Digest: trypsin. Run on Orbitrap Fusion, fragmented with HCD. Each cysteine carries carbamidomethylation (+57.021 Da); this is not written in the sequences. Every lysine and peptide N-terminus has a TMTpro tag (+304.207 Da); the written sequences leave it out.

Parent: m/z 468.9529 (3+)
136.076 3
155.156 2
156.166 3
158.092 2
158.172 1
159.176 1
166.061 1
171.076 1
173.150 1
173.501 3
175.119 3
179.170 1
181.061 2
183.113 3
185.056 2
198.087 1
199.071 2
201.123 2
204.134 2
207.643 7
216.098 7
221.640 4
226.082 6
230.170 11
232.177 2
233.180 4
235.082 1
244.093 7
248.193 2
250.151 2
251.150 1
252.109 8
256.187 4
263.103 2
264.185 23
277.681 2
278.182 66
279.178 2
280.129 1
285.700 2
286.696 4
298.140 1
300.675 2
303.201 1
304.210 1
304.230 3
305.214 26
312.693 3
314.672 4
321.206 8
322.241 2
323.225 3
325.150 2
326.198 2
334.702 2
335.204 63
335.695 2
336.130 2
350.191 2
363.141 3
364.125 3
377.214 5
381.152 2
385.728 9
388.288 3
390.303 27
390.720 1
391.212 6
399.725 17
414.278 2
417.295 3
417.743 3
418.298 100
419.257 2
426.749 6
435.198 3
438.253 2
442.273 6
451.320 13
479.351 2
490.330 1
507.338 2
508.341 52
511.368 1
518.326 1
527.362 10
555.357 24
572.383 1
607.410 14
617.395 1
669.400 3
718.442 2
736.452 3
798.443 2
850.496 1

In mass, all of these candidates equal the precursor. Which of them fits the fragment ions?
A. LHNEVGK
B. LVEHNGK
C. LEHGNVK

Result: A, LHNEVGK. Matches (b and y ions) = 13 for A, 3 for B and 2 for C.

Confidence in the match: 0.99
Ion assignments: 451.32 = y1, 508.34 = y2, 607.41 = y3, 304.21 = y3++, 736.45 = y4, 850.50 = y5, 418.30 = b1, 555.36 = b2, 278.18 = b2++, 669.40 = b3, 335.20 = b3++, 798.44 = b4, 399.73 = b4++, 490.33 = y2-H2O, 718.44 = y4-H2O, 326.20 = b3-H2O++, 390.72 = b4-H2O++, 391.21 = b4-NH3++, 390.30 = a1, 527.36 = a2, 216.10 = int. NE-CO, 226.08 = int. NE-H2O, 244.09 = int. NE, 252.11 = int. HN, 363.14 = int. HNE-H2O, 381.15 = int. HNE, 305.21 = cleaved tag